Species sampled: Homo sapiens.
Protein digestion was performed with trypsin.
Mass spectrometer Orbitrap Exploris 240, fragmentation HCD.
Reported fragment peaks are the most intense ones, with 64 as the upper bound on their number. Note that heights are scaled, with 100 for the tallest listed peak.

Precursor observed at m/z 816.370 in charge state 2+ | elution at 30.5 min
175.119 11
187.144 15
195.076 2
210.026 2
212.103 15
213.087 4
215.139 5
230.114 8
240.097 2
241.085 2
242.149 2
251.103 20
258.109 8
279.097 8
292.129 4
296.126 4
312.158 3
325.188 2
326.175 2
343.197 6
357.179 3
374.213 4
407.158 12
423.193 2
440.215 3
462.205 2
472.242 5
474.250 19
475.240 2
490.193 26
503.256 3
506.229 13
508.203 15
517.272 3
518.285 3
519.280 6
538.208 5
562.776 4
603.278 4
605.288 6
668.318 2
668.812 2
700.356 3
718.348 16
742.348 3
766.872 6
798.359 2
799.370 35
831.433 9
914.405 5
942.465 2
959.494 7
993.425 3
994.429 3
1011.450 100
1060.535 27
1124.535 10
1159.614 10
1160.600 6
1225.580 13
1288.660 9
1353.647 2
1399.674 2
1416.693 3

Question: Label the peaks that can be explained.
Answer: y(1) +R at 175.119, y(4) +PAM at 474.250, y(5) +M at 605.288, y(6) +H at 742.348, y(7) +G at 799.370, y(8) +D at 914.405, y(9) +P at 1011.450, y(9)^2 at 506.229, y(10) +L at 1124.535, y(10)^2 at 562.776, y(11) +T at 1225.580, y(12) +Q at 1353.647, b(2) +DY at 279.097, b(3) +Q at 407.158, b(4) +T at 508.203, b(6) +LP at 718.348, y(9)-NH3 at 994.429, y(12)-H2O^2 at 668.318, y(12)-NH3^2 at 668.812, b(4)-H2O at 490.193, b(5)-H2O at 603.278, a(2) at 251.103, internal TL-CO at 187.144, internal QT-H2O at 212.103, internal PD at 213.087, internal TL at 215.139, internal QT at 230.114, internal YQ at 292.129, internal QTL-H2O at 325.188, internal QTL at 343.197, internal PDGHM at 538.208

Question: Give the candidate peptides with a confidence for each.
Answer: DYQTLPDGHMPAMR, probability 0.99

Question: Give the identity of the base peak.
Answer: m/z 1011.450 represents y(9), namely the last 9 residues (PDGHMPAMR), charge 1+.